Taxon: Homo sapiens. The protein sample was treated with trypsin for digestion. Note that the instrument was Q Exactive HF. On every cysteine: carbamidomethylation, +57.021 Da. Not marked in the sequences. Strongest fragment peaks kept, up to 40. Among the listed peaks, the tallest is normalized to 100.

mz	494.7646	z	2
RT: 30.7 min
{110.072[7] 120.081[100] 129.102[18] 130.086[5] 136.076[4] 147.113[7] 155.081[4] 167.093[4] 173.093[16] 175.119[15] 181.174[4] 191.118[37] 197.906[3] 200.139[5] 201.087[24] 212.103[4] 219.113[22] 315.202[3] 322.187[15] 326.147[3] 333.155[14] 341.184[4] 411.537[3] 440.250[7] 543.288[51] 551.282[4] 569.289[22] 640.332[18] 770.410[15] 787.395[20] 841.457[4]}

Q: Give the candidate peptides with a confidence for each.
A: FANLPNNAK
Assignment confidence: 99%

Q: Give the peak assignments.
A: 120.081 = F immonium; 129.102 = y1-H2O; 130.086 = y1-NH3; 147.113 = y1; 191.118 = a2; 200.139 = y2-H2O; 212.103 = PN internal; 219.113 = b2; 326.147 = PNN internal; 333.155 = b3; 543.288 = b5; 770.410 = y7; 841.457 = y8

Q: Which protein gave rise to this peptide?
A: Tether containing UBX domain for GLUT4 (ASPSCR1, Q9BZE9), residues 67 to 75.

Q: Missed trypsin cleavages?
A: Count: 0.

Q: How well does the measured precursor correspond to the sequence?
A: Using the theoretical m/z of 494.7642, one obtains an error of +0.9 ppm.